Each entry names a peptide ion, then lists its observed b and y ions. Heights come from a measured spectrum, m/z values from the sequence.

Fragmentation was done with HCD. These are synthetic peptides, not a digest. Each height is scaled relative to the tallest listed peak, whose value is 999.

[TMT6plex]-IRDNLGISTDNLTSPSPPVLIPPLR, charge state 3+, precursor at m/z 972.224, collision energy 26
482.309: 999 = y4
501.329: 785 = y9^2
593.371: 214 = y11^2
595.393: 71 = y5
636.887: 143 = y12^2
657.864: 500 = b10^2
714.886: 357 = b11^2
771.428: 642 = b12^2
821.952: 571 = b13^2
865.468: 856 = b14^2
904.598: 71 = y8
957.510: 357 = b16^2
1001.651: 214 = y9
1088.683: 71 = y10
1104.097: 71 = b19^2
1160.639: 214 = b20^2
1185.735: 571 = y11
1217.181: 500 = b21^2
1272.767: 214 = y12
1373.815: 214 = y13

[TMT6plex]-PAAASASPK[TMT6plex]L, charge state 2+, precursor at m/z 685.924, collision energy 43
132.102: 40 = y1
327.223: 50 = b1
398.260: 709 = b2
469.297: 629 = b3
489.360: 90 = y2
522.816: 30 = y9^2
540.334: 390 = b4
586.413: 999 = y3
620.377: 40 = b9^2
627.366: 380 = b5
673.445: 330 = y4
698.403: 330 = b6
744.482: 90 = y5
785.435: 270 = b7
831.514: 150 = y6
882.488: 10 = b8
902.551: 90 = y7
973.588: 50 = y8
1044.625: 30 = y9

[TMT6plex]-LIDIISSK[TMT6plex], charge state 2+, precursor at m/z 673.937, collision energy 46
343.254: 470 = b1
376.276: 140 = y1
456.338: 120 = b2
463.308: 140 = y2
550.340: 240 = y3
571.365: 999 = b3
663.424: 110 = y4
684.449: 160 = b4
776.508: 70 = y5
797.533: 50 = b5
884.565: 20 = b6
891.535: 40 = y6
1004.619: 20 = y7

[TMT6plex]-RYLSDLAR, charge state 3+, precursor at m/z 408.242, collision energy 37
175.119: 400 = y1
193.639: 150 = b1^2
246.156: 120 = y2
275.171: 30 = b2^2
331.713: 20 = b3^2
359.240: 420 = y3
375.229: 50 = b4^2
386.271: 20 = b1
432.742: 999 = b5^2
474.267: 160 = y4
489.285: 90 = b6^2
524.803: 50 = b7^2
561.299: 320 = y5
674.383: 70 = y6
837.446: 70 = y7
864.478: 70 = b5
977.562: 10 = b6

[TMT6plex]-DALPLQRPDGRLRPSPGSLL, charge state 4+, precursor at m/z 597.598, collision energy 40
132.102: 190 = y1
245.186: 70 = y2
345.197: 120 = b1
416.234: 210 = b2
483.611: 30 = b11^3
486.292: 50 = y5
512.311: 130 = b7^2
521.305: 30 = b12^3
529.318: 380 = b3
550.313: 10 = y15^3
573.339: 40 = b13^3
576.846: 719 = y11^2
618.351: 999 = b9^2
620.359: 50 = y17^3
626.371: 20 = b4
646.862: 10 = b10^2
670.377: 20 = y7
681.732: 40 = y19^3
682.886: 40 = y13^2
686.059: 90 = b17^3
715.069: 120 = b18^3
739.455: 60 = b5
752.764: 60 = b19^3
867.514: 20 = b6
939.562: 30 = y9

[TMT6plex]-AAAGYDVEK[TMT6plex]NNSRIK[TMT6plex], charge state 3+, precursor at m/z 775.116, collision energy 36
301.207: 500 = b1
366.750: 40 = y4^2
372.244: 380 = b2
376.276: 420 = y1
443.282: 240 = b3
489.360: 100 = y2
500.303: 110 = b4
659.422: 490 = y7^2
663.366: 60 = b5
682.385: 60 = b9^2
723.943: 60 = y8^2
732.493: 50 = y4
739.406: 50 = b10^2
773.477: 999 = y9^2
778.393: 609 = b6
830.991: 70 = y10^2
877.462: 60 = b7
941.033: 180 = y12^2
976.552: 200 = y13^2
1006.504: 120 = b8
1012.070: 290 = y14^2

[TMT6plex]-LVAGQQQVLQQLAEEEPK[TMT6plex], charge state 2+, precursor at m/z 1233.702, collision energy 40
343.254: 539 = b1
376.276: 210 = y1
442.323: 410 = b2
473.328: 999 = y2
513.360: 260 = b3
570.381: 150 = b4
602.371: 120 = y3
698.440: 250 = b5
731.414: 100 = y4
826.498: 260 = b6
860.456: 90 = y5
931.493: 130 = y6
954.557: 390 = b7
1044.578: 80 = y7
1053.625: 270 = b8
1166.709: 160 = b9
1172.636: 40 = y8
1294.768: 90 = b10
1300.695: 40 = y9
1413.779: 50 = y10
1422.827: 40 = b11
1535.911: 30 = b12